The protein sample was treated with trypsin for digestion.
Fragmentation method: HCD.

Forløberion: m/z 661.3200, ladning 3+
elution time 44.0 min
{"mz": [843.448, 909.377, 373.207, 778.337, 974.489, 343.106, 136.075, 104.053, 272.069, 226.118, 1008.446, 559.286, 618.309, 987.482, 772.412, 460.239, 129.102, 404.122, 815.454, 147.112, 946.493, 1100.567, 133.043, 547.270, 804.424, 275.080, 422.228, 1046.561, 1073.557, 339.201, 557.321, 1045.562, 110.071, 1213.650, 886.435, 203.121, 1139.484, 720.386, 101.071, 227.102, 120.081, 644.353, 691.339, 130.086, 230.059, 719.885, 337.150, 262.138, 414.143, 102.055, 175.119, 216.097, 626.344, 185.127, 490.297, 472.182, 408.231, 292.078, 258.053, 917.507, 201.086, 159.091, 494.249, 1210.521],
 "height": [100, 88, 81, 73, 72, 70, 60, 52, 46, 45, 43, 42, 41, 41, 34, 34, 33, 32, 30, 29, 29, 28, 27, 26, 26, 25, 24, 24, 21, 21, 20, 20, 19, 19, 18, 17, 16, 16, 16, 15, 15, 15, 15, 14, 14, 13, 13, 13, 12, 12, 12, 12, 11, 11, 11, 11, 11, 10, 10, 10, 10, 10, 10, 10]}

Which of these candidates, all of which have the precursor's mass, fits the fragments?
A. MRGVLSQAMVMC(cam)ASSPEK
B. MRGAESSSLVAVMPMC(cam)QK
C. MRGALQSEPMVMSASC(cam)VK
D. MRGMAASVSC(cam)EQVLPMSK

(A)
The b and y ions that match come to 17 for A, 1 for B, 1 for C and 1 for D.

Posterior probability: 90%
Interpreted peaks: imm(Q) (101.07), imm(E) (102.06), imm(M) (104.05), y1-H2O (129.10), y1-NH3 (130.09), imm(C(cam)) (133.04), y1 (147.11), int. SQ (216.10), int. PE (227.10), int. MC(cam) (292.08), y3 (373.21), b8 2+ (422.23), y4 (460.24), y5 (547.27), b5 (557.32), y6 (618.31), b6-H2O (626.34), b6 (644.35), b7 (772.41), y7 (778.34), a8 (815.45), b8 (843.45), y8 (909.38), a9 (946.49), b9 (974.49), y9 (1008.45), a10 (1045.56), a10 13C (1046.56), b10 (1073.56), y10 (1139.48), y11 (1210.52)